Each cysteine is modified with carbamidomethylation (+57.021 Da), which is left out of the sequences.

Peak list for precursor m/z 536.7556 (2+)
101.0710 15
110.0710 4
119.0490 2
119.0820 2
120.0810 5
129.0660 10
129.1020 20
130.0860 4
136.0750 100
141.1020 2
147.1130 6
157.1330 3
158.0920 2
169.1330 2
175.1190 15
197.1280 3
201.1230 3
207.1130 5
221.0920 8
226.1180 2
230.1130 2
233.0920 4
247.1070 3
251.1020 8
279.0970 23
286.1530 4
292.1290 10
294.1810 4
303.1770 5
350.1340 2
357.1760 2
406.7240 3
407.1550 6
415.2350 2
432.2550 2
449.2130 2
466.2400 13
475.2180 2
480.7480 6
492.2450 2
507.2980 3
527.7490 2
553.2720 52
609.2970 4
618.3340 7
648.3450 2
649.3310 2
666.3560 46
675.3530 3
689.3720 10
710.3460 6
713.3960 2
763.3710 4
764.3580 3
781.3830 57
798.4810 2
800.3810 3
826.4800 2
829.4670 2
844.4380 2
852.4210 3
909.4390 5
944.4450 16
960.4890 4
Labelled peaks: 136.0750: imm(Y); 781.3830: y6; 553.2720: y4; 666.3560: y5; 279.0970: int YD; 944.4450: y7; 175.1190: y1; 101.0710: a2; 466.2400: y3; 292.1290: b3; 129.0660: b2; 251.1020: int SY; 407.1550: b4; 303.1770: y2; 763.3710: y6-H2O; 286.1530: y2-NH3; 233.0920: int SY-H2O; 201.1230: int LS; 764.3580: y6-NH3; 350.1340: int AYD; 449.2130: y3-NH3; 649.3310: y5-NH3; 648.3450: y5-H2O; 158.0920: y1-NH3; 492.2450: int LSYQ; 527.7490: prec-H2O²⁺
Assignment: GAYDLSYQR [very strong]
Mods: none; Elemental formula: C47H69N13O16; Calculated monoisotopic mass: 1071.4985 Da; Precursor error: -1.7 ppm; Share of listed intensity explained: 73%; Cleavages seen: 7 of 8; Observed mass: 1071.497 Da; Order not fixed by the main ion series: G1-A2

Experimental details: The digesting enzyme was trypsin. Recorded on Q Exactive HF-X.